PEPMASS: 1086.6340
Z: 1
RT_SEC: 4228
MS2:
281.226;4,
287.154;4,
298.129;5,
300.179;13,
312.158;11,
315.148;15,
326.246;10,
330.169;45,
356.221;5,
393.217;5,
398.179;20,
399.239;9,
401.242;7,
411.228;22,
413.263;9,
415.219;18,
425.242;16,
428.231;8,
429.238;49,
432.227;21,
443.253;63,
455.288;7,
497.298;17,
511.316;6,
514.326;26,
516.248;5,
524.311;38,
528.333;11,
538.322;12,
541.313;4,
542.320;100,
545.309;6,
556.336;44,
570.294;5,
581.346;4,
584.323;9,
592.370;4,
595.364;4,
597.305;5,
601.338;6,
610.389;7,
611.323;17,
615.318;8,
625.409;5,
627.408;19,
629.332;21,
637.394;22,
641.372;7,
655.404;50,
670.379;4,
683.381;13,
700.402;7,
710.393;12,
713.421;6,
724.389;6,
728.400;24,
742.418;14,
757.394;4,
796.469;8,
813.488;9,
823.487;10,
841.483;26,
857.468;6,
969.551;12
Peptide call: VLSELLWQV (0.99)
PTMs: none
Theoretical neutral mass: 1085.6121 Da
Precursor mass error: +13.5 ppm
Share of listed intensity explained: 56%
Bonds covered: 5 of 8
Measured neutral mass: 1085.627 Da
Order taken from the database: V1-E4
Labelled peaks: 542.320 [b5] | 443.253 [int. LSEL] | 655.404 [b6] | 429.238 [b4] | 330.169 [int. LSE] | 524.311 [b5-18] | 841.483 [b7] | 514.326 [a5] | 637.394 [b6-18] | 411.228 [b4-18] | 432.227 [y3] | 627.408 [a6] | 969.551 [b8] | 312.158 [int. LSE-18] | 813.488 [a7] | 428.231 [int. LWQ] | 401.242 [a4] | 641.372 [y5-17] | 545.309 [y4] | 356.221 [int. ELL] | 541.313 [int. LLWQ]

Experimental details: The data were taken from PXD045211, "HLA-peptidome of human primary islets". organism=Homo sapiens. Sample details: material: pancreatic islets; clinical group: non-diabetic donor; treatment: none (untreated); extract: HLA class I-bound peptides (W6/32 immunoprecipitation). No protease was added before measurement. Tandem mass spectra were obtained on timsTOF SCP.